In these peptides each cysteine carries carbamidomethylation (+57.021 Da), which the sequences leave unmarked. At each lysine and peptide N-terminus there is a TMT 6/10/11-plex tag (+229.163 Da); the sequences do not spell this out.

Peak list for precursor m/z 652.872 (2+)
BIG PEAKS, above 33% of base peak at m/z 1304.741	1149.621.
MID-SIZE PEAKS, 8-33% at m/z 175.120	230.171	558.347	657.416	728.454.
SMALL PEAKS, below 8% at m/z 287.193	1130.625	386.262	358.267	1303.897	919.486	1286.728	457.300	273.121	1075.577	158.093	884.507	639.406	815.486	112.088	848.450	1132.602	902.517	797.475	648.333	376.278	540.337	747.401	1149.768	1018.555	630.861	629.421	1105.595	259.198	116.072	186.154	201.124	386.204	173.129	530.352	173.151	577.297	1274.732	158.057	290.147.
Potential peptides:
* GVATVASSLDR | 0.99
Molecular formula: C52[13C]4H98N15[15N]O19
Calculated mass: 1303.7299 Da
Share of listed intensity explained: 78%
Bond coverage: 10 of 10
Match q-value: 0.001
Organism: Cupriavidus necator
Measured neutral mass: 1303.729 Da
Order not shown by the fragments: none
Marked peaks: 175.120 is y1 | 290.147 is y2 | 577.297 is y5 | 648.333 is y6 | 747.401 is y7 | 848.450 is y8 | 919.486 is y9 | 1018.555 is y10 | 287.193 is b1 | 386.262 is b2 | 457.300 is b3 | 558.347 is b4 | 657.416 is b5 | 728.454 is b6 | 815.486 is b7 | 902.517 is b8 | 1130.625 is b10 | 158.093 is y1-17 | 273.121 is y2-17 | 386.204 is y3-17 | 540.337 is b4-18 | 639.406 is b5-18 | 797.475 is b7-18 | 884.507 is b8-18 | 259.198 is a1 | 358.267 is a2 | 530.352 is a4 | 629.421 is a5 | 1304.741 is prec | 173.129 is internal-TV-28 | 201.124 is internal-TV | 112.088 is immonium R-17 | 230.171 is intact tag

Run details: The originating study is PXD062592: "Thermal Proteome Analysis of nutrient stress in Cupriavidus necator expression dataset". Sample origin: Cupriavidus necator H16. Conditions of this sample: strain: H16; material: cells. Enzyme used for proteolysis: trypsin. The measurements were made on Q Exactive. Multiply charged fragments may be listed at their singly charged m/z, since the data were charge-deconvoluted.